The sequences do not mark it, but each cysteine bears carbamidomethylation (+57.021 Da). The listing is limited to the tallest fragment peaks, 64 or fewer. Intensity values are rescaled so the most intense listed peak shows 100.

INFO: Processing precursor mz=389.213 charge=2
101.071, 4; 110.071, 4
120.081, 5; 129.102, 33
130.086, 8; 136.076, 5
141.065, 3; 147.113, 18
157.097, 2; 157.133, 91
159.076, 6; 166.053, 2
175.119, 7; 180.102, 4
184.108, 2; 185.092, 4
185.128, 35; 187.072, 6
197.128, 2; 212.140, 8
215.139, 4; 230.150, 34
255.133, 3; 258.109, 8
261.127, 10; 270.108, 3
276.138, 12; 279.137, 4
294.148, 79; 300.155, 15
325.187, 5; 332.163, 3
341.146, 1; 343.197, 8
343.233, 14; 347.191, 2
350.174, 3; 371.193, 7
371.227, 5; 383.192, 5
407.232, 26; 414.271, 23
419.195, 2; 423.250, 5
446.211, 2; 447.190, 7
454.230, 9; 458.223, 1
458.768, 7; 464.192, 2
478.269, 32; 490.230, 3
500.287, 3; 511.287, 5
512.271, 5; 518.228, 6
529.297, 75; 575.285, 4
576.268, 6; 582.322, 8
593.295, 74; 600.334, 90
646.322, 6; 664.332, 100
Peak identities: 147.113 (y1); 294.148 (y2); 407.232 (y3); 478.269 (y4); 593.295 (y5); 664.332 (y6); 185.128 (b2); 300.155 (b3); 371.193 (b4); 129.102 (y1-H2O); 130.086 (y1-NH3); 230.150 (y2-CH4SO); 276.138 (y2-H2O); 343.233 (y3-CH4SO); 414.271 (y4-CH4SO); 529.297 (y5-CH4SO); 576.268 (y5-NH3); 600.334 (y6-CH4SO); 157.133 (a2); 343.197 (a4); 159.076 (int AN(deam)-CO); 187.072 (int AN(deam)); 258.109 (int AN(deam)A); 261.127 (int IM(ox)); 332.163 (int AIM(ox)); 447.190 (int N(deam)AIM(ox))
ID: IAN(deam)AIM(ox)K, probability 99%
Mods: deamidation on N3 and oxidation on M6; Cleavages seen: 6 of 6; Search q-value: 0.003; Source protein: Fumarate hydratase, mitochondrial (FH, P07954); Location: 116-122; Species: Homo sapiens; Observed mass: 776.411 Da; Order not fixed by the main ion series: none

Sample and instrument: Taxonomy: Homo sapiens. Peptides were generated by digestion with trypsin. Instrument: Q Exactive; fragmentation: HCD.